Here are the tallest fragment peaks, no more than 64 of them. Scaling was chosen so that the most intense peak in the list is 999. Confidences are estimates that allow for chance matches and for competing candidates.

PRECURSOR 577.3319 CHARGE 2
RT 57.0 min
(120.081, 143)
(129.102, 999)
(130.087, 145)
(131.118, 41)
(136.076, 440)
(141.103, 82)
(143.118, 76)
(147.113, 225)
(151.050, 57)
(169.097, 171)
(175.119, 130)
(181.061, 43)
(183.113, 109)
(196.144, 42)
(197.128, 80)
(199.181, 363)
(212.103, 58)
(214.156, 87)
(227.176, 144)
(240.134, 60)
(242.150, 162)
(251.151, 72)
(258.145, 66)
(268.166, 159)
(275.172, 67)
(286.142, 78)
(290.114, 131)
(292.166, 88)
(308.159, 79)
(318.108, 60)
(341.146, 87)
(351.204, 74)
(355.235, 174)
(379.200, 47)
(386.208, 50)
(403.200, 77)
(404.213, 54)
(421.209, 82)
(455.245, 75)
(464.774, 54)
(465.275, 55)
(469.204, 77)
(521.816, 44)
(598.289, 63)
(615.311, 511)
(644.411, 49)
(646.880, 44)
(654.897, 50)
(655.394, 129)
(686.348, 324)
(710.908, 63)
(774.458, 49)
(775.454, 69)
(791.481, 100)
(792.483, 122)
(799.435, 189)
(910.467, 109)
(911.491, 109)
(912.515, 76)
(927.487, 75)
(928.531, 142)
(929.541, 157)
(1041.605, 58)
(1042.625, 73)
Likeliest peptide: ILQIAPNEQK (confident)
Modified residues: none
Bond coverage: 7 of 9
Protein match: Signal recognition particle subunit SRP72 (A0A8R2M5E1)
Location: 35-44
Protein's organism: Bombyx mori
Measured neutral mass: 1152.649 Da
Peak assignments:
147.113	y1
275.172	y2
404.213	y3
615.311	y5
308.159	y5^2
686.348	y6
799.435	y7
927.487	y8
227.176	b2
355.235	b3
129.102	y1-H2O
130.087	y1-NH3
258.145	y2-NH3
386.208	y3-H2O
598.289	y5-NH3
910.467	y8-NH3
455.245	y8-H2O^2
199.181	a2
341.146	internal PNE
469.204	internal PNEQ

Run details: Material from Bombyx mori was analysed. Sample conditions: material: whole animal; time: egg, freshly laid (white); stage: egg. The peptides come from proteins digested with trypsin. Fragment spectra were generated by HCD and measured on Orbitrap Exploris 480.